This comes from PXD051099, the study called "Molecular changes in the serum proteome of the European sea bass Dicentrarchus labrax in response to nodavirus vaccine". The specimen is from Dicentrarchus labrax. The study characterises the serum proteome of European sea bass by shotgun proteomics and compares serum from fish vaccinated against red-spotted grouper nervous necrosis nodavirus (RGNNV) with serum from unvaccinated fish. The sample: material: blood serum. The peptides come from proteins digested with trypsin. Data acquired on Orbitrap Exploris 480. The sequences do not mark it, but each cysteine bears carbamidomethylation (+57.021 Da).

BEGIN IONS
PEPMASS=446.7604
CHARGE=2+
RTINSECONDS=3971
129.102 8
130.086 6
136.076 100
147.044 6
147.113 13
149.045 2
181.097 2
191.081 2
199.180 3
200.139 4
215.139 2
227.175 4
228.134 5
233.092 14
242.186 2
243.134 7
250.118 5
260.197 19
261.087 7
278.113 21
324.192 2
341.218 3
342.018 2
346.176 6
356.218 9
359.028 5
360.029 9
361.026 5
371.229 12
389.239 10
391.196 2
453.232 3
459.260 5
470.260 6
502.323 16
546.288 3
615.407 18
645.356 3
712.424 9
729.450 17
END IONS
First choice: YNIIEIK
Conf.: high
Modified residues: none | Chemical formula: C42H69N9O12 | Theoretical neutral mass: 891.5066 Da | Intensity explained: 82% | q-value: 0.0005
Fragment matches: 129.102 -> y_1-H2O, 130.086 -> y_1-NH3, 136.076 -> Imm-Y, 147.113 -> y_1, 199.180 -> II-CO internal, 200.139 -> NI-CO internal, 215.139 -> IE-CO internal, 227.175 -> II internal, 228.134 -> NI internal, 242.186 -> y_2-H2O, 243.134 -> IE internal, 250.118 -> a_2, 260.197 -> y_2, 261.087 -> b_2-NH3, 278.113 -> b_2, 341.218 -> NII internal, 356.218 -> IIE internal, 371.229 -> y_3-H2O, 389.239 -> y_3, 391.196 -> b_3, 470.260 -> NIIE internal, 502.323 -> y_4, 615.407 -> y_5, 712.424 -> y_6-NH3, 729.450 -> y_6